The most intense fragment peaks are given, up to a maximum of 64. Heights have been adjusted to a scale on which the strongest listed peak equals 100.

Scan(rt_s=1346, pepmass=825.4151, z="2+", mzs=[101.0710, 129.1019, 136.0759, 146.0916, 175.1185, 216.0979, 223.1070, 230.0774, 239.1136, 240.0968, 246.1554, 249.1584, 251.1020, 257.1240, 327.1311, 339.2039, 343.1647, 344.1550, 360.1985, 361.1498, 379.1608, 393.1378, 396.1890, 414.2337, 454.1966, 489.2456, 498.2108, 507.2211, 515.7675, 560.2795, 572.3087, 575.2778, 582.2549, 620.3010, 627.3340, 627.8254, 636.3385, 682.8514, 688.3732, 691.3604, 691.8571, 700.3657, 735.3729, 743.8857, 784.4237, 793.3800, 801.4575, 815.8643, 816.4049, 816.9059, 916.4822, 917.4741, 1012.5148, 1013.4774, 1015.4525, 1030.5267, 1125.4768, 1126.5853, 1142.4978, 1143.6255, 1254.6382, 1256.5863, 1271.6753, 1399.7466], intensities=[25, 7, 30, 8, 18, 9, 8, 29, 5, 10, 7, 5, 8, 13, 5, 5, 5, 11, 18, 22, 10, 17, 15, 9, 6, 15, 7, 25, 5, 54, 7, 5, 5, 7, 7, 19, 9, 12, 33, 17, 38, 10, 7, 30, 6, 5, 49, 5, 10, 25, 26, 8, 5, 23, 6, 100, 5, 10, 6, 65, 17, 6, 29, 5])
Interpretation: YSQQLNDLKAENAR
Probability: 0.99
Other possibilities: nothing close
Cleavages seen: 13 of 13
Peaks accounted for: Imm-Q = 101.0710 | Imm-Y = 136.0759 | y1 = 175.1185 | int. SQ = 216.0979 | a2 = 223.1070 | int. ND = 230.0774 | y2 = 246.1554 | b2 = 251.1020 | int. QQ = 257.1240 | int. SQQ = 344.1550 | y3 = 360.1985 | b3-H2O = 361.1498 | b3 = 379.1608 | y4 = 489.2456 | b4 = 507.2211 | y9^2+ = 515.7675 | y5 = 560.2795 | y10^2+ = 572.3087 | b5 = 620.3010 | y11-H2O^2+ = 627.3340 | y11-NH3^2+ = 627.8254 | y11^2+ = 636.3385 | y6 = 688.3732 | y12-H2O^2+ = 691.3604 | y12-NH3^2+ = 691.8571 | y12^2+ = 700.3657 | y13-NH3^2+ = 735.3729 | y13^2+ = 743.8857 | y7-NH3 = 784.4237 | y7 = 801.4575 | prec-H2O^2+ = 816.4049 | prec-NH3^2+ = 816.9059 | y8 = 916.4822 | y9-H2O = 1012.5148 | y9 = 1030.5267 | y10-NH3 = 1126.5853 | y10 = 1143.6255 | y11-NH3 = 1254.6382 | y11 = 1271.6753

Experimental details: Sample conditions: run type: standard. Fragmentation used: HCD. Source: synthetic peptides.